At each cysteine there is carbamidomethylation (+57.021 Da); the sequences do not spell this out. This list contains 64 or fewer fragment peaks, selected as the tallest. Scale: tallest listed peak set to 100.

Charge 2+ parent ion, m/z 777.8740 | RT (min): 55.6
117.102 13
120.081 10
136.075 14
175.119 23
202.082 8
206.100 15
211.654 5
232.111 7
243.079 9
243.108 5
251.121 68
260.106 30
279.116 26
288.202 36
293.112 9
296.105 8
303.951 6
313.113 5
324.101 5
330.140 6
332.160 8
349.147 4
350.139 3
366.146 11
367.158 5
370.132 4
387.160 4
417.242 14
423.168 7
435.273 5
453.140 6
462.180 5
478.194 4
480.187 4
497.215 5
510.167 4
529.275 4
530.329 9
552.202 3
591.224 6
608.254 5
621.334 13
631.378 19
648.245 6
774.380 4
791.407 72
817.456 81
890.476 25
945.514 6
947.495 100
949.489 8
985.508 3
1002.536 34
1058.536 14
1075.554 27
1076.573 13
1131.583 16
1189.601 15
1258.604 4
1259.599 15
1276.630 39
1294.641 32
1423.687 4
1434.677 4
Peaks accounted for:
m/z 175.119: y1 +R
m/z 288.202: y2 +I
m/z 417.242: y3 +E
m/z 530.329: y4 +L
m/z 631.378: y5 +T
m/z 791.407: y6 +C
m/z 890.476: y7 +V
m/z 947.495: y8 +G
m/z 1075.554: y9 +Q
m/z 1189.601: y10 +N
m/z 1276.630: y11 +S
m/z 1423.687: y12 +F
m/z 279.116: b2 +MF
m/z 366.146: b3 +S
m/z 480.187: b4 +N
m/z 608.254: b5 +Q
m/z 774.380: y6-NH3
m/z 1058.536: y9-NH3
m/z 529.275: y9-H2O(2+)
m/z 1258.604: y11-H2O
m/z 1259.599: y11-NH3
m/z 462.180: b4-H2O
m/z 591.224: b5-NH3
m/z 648.245: b6-NH3
m/z 251.121: a2
m/z 202.082: SN internal
m/z 232.111: VC-CO internal
m/z 243.108: NQ internal
m/z 260.106: VC internal
m/z 330.140: SNQ internal
m/z 349.147: FSN internal
m/z 387.160: SNQG internal
m/z 120.081: F immonium
Peptide call: MFSNQGVCTLEIR
P(correct): 99%
Theoretical neutral mass: 1553.7330 Da
Precursor mass error: +0.3 ppm
Share of listed intensity explained: 64%
Bond coverage: 12 of 12
Protein match: Myosin-binding protein C, slow-type (Mybpc1, A0A571BEN1)
Protein's organism: Mus musculus
Neutral mass: 1553.733 Da
Order not shown by the fragments: none

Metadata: The sample was prepared from Mus musculus. Peptides were generated by digestion with trypsin. Instrument = Q Exactive HF; fragmentation = HCD.